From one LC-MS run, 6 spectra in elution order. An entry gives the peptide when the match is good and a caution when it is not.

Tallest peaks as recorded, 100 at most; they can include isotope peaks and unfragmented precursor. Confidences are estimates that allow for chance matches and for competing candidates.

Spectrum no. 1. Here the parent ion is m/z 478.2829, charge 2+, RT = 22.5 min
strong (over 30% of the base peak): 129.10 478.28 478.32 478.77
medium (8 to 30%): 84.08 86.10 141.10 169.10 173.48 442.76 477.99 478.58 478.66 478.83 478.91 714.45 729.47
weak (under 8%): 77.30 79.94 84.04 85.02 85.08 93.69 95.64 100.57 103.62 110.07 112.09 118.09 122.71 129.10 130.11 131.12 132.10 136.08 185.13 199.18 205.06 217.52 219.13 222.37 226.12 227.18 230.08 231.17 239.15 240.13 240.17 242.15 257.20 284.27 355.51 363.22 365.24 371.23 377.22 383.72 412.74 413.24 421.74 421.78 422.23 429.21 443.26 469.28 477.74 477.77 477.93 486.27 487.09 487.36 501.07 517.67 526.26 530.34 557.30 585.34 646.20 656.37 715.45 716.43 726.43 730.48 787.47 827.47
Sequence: no confident match

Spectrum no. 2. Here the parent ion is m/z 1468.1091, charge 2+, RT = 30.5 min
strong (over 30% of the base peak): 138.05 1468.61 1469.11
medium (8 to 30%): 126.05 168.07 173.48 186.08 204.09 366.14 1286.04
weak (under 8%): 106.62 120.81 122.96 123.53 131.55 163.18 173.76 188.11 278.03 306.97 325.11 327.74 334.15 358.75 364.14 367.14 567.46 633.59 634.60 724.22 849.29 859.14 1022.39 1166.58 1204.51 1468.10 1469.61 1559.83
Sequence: not identified

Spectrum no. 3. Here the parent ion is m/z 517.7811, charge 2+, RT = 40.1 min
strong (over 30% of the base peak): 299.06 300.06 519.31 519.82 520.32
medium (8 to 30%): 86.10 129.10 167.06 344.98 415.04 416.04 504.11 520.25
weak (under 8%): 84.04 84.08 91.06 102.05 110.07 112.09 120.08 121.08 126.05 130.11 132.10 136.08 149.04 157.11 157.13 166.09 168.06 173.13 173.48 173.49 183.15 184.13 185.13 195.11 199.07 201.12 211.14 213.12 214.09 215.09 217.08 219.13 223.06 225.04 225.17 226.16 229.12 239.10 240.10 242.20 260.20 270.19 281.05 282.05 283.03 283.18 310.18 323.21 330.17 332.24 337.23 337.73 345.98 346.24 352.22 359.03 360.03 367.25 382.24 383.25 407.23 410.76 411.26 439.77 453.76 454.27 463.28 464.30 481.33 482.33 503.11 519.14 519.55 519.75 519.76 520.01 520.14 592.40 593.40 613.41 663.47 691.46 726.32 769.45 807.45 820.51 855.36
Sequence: no peptide assigned

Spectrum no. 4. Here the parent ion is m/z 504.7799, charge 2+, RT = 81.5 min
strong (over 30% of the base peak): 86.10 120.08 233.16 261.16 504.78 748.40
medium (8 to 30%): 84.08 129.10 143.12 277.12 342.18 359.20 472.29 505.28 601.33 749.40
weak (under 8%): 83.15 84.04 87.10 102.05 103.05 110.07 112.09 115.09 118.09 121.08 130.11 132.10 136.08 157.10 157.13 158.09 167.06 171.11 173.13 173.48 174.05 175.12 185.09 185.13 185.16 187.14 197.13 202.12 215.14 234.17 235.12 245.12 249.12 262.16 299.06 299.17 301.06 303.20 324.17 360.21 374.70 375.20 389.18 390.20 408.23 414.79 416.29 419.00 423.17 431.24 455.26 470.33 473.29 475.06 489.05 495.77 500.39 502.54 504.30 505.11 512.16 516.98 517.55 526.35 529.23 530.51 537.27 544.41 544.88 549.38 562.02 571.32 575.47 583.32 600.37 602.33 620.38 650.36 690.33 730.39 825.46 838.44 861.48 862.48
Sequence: FLFELPSR
Chance of being right: 95%
Next best: nothing close
Matched intensity: 80%
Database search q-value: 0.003
Fragment annotation:
mz,ion
175.12,y1
359.20,y3
472.29,y4
601.33,y5
748.40,y6
374.70,y6++
861.48,y7
431.24,y7++
261.16,b2
408.23,b3
537.27,b4
650.36,b5
158.09,y1-NH3
245.12,y2-NH3
342.18,y3-NH3
455.26,y4-NH3
583.32,y5-H2O
730.39,y6-H2O
233.16,a2
495.77,prec-H2O++
504.78,prec++
157.10,internal PS-CO
185.09,internal PS
249.12,internal FE-CO
277.12,internal FE
390.20,internal LFE
84.04,immonium E-H2O
86.10,immonium L/I
102.05,immonium E
112.09,immonium R-NH3
120.08,immonium F
87.10,immonium L/I isotope
121.08,immonium F isotope
234.17,a2 isotope
262.16,b2 isotope
360.21,y3 isotope
375.20,y6++ isotope
473.29,y4 isotope
505.28,prec++ isotope
602.33,y5 isotope
749.40,y6 isotope
862.48,y7 isotope

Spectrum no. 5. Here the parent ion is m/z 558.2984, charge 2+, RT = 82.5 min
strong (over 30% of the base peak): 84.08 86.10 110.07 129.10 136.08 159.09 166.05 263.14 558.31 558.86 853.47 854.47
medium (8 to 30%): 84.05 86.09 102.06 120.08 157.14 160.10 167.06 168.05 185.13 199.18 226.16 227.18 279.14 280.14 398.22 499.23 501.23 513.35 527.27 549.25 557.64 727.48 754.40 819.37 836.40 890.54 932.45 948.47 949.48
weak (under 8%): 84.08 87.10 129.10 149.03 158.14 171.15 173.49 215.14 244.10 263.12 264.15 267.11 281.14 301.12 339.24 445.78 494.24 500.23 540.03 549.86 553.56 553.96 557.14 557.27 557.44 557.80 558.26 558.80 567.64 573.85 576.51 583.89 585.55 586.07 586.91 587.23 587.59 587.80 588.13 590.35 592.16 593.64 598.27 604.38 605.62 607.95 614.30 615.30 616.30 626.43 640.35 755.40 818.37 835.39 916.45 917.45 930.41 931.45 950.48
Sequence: FLHELNVPF
Chance of being right: 65%
Next best: nothing close
Fragment annotation:
mz,ion
263.14,y2
398.22,b3
527.27,b4
640.35,b5
754.40,b6
853.47,b7
558.31,prec++
494.24,internal HELN
84.05,immonium E-H2O
86.10,immonium L/I
102.06,immonium E
110.07,immonium H
120.08,immonium F
87.10,immonium L/I isotope
264.15,y2 isotope
558.80,prec++ isotope
755.40,b6 isotope
854.47,b7 isotope
Probably co-isolated: ILYTLPKLGV (2+), giving b2 227.18, y5 513.35, b5 604.38, y6 626.43, y7 727.48, y8 890.54

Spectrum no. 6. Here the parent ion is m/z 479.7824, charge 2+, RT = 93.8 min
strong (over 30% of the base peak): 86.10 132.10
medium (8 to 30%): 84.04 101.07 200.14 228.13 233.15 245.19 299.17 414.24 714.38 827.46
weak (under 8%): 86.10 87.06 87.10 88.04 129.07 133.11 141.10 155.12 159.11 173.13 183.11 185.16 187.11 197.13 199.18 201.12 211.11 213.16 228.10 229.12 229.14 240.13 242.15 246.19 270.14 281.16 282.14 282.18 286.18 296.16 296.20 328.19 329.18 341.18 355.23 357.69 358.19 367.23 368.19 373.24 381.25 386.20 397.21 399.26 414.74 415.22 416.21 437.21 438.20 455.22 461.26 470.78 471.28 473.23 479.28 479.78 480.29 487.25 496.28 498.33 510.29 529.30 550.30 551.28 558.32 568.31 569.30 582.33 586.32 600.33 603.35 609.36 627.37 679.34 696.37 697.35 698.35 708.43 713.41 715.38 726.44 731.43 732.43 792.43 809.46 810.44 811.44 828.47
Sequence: NLASSLQLI
Chance of being right: 95%
Next best: nothing close
Matched intensity: 73%
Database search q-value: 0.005
Fragment annotation:
mz,ion
132.10,y1
245.19,y2
373.24,y3
731.43,y7
228.13,b2
299.17,b3
386.20,b4
473.23,b5
586.32,b6
714.38,b7
827.46,b8
355.23,y3-H2O
713.41,y7-H2O
211.11,b2-NH3
281.16,b3-H2O
282.14,b3-NH3
368.19,b4-H2O
455.22,b5-H2O
568.31,b6-H2O
569.30,b6-NH3
696.37,b7-H2O
697.35,b7-NH3
810.44,b8-NH3
87.06,a1
200.14,a2
558.32,a6
470.78,prec-H2O++
479.78,prec++
173.13,internal SL-CO
183.11,internal SL-H2O
201.12,internal SL
242.15,internal LQ
329.18,internal SLQ
416.21,internal SSLQ
84.04,immonium Q-NH3
86.10,immonium L/I
101.07,immonium Q
87.10,immonium L/I isotope
133.11,y1 isotope
229.14,b2 isotope
246.19,y2 isotope
471.28,prec-H2O++ isotope
698.35,b7-NH3 isotope
715.38,b7 isotope
732.43,y7 isotope
811.44,b8-NH3 isotope
828.47,b8 isotope

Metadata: Species of origin: Homo sapiens. Experimental condition: run type: fraction series; strain: SK-N-MC expressing HLA-A*02:01; material: cells; health: Ewing sarcoma; treatment: interferon gamma; dose: 100 IU/mL; time: 24 h; extract: HLA class I peptides (bb7.2 immunoprecipitation); fraction: 10. Prep note: protease digestion skipped. Run on Orbitrap Fusion, fragmented with HCD.